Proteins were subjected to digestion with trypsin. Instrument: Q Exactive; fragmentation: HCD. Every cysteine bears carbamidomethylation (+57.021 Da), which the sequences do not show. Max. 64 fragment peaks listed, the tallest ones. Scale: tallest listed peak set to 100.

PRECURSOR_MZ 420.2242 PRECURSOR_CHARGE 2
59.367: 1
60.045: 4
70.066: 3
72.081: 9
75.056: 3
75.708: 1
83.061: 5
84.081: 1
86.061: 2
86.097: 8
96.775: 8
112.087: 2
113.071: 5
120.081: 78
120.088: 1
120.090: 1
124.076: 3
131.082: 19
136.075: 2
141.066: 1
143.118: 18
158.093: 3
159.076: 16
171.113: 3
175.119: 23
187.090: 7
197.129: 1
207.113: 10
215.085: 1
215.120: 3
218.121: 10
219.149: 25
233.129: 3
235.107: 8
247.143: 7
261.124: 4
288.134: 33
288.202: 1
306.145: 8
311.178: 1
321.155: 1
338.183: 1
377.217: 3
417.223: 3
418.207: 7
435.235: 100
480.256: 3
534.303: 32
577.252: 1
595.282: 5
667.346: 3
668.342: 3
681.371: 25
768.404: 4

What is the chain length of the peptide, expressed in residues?
It has 7 residues.

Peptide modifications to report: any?
The answer is no.

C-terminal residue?
R (arginine).

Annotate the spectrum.
y1 = 175.119, y2 = 338.183, y3 = 435.235, y4 = 534.303, y5 = 681.371, y6 = 768.404, b2 = 159.076, b3 = 306.145, y1-NH3 = 158.093, y2-NH3 = 321.155, y3-H2O = 417.223, y3-NH3 = 418.207, b2-H2O = 141.066, b3-H2O = 288.134, a2 = 131.082, int VP = 197.129, int SF-CO = 207.113, int FV-CO = 219.149, int PY-CO = 233.129, int SF = 235.107, int FV = 247.143, int PY = 261.124, immonium S = 60.045, immonium P = 70.066, immonium V = 72.081, immonium R-NH3 = 112.087, immonium F = 120.081, immonium Y = 136.075

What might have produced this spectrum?
ASFVPYR
Probability correct: 0.99

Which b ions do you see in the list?
b2 and b3.

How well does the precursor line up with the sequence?
The computed m/z is 420.2241; the error is therefore +0.1 ppm.

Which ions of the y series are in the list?
y1, y2, y3, y4, y5 and y6.

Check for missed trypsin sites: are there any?
No missed sites.